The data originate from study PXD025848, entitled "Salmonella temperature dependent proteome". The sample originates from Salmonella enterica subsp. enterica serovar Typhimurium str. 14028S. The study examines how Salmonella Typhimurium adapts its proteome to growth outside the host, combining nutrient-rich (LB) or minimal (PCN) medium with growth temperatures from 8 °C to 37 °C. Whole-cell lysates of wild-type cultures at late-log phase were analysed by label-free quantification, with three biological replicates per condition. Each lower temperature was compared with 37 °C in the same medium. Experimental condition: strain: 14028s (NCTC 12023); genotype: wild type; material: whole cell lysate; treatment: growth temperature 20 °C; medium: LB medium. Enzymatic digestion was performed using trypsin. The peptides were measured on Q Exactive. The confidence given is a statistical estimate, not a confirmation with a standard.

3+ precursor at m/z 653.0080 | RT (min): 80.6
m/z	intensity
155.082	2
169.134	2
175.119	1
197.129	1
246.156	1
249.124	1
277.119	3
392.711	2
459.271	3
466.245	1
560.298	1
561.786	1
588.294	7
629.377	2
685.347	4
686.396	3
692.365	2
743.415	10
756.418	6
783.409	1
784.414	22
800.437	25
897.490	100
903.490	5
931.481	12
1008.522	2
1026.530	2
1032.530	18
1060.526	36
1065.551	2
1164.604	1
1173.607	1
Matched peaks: {"175.119": "y1 +R", "246.156": "y2 +A", "459.271": "y4 +NV", "629.377": "y6 +GI", "686.396": "y7 +G", "743.415": "y8 +G", "800.437": "y9 +G", "897.490": "y10 +P", "1026.530": "y11 +E", "1173.607": "y12 +F", "588.294": "b5", "685.347": "b6 +P", "784.414": "b7 +V", "392.711": "b7++", "931.481": "b8 +F", "466.245": "b8++", "1060.526": "b9 +E", "783.409": "y9-NH3", "1008.522": "y11-H2O", "560.298": "a5", "756.418": "a7", "903.490": "a8", "1032.530": "a9", "155.082": "PG internal", "169.134": "PV-CO internal", "197.129": "PV internal", "249.124": "FE-CO internal", "277.119": "FE internal"}
Best match: LRC[Carbamidomethyl]SAPVFEPGGGGINVAR [99%]
Modifications: carbamidomethylation on C3; Formula: C84H137N27O25S; Calculated monoisotopic mass: 1956.0000 Da; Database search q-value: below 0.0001; Precursor neutral mass: 1956.002 Da; Stretches of unproven order: L1-A5, G14-I15, N16-V17